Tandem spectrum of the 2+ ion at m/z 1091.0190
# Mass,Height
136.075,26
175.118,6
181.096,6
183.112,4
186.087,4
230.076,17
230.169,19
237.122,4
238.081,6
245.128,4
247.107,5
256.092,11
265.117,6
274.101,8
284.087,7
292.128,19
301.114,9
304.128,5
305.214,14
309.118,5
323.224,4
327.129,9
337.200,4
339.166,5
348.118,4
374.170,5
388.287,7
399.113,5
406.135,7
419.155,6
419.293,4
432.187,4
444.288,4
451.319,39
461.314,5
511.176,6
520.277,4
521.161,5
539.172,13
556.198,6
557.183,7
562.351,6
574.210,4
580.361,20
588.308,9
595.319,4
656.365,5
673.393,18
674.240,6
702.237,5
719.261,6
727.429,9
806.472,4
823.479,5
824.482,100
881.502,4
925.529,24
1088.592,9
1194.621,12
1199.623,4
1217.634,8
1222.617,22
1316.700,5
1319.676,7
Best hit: DNADGTYQVEYTPFEK(tmtpro)
Certainty: almost certain, 99%
Also possible: n/a
Modifications: a TMTpro tag on K16 | Molecular formula: C91[13C]7H142N20[15N]2O34 | Error: +0.0 ppm | Cleavages seen: 11 of 15 | Source protein: Filamin-B (Flnb, Q80X90) | Position in protein: 1284-1299 | Precursor neutral mass: 2180.023 Da | Residues the ladder does not order: D1-N2, D4-T6, Y7-Q8
Identified fragments:
* 824.482 = y4
* 451.319 = y1
* 136.075 = imm. Y
* 925.529 = y5
* 580.361 = y2
* 292.128 = int(YQ)
* 230.076 = b2
* 305.214 = intact tag
* 256.092 = int(DGT-H2O)
* 727.429 = y3
* 301.114 = b3
* 1088.592 = y6
* 1217.634 = y7
* 274.101 = int(DGT)
* 557.183 = b6-NH3
* 284.087 = b3-NH3
* 719.261 = b7-H2O
* 556.198 = b6-H2O
* 562.351 = y2-H2O
* 265.117 = int(TY)
* 1316.700 = y8
* 399.113 = b4-NH3
* 374.170 = int(PFE)
* 247.107 = int(TY-H2O)
* 806.472 = y4-H2O
* 574.210 = b6
* 237.122 = int(TY-CO)
* 245.128 = int(PF)
* 186.087 = int(NA)
* 1199.623 = y7-H2O

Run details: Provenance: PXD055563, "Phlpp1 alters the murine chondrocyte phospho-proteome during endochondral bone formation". Species of origin: Mus musculus. Sample conditions: material: chondrocytes; extract: total protein (unenriched); fraction: 01. Cleaved with trypsin. Data acquired on Orbitrap Fusion Lumos.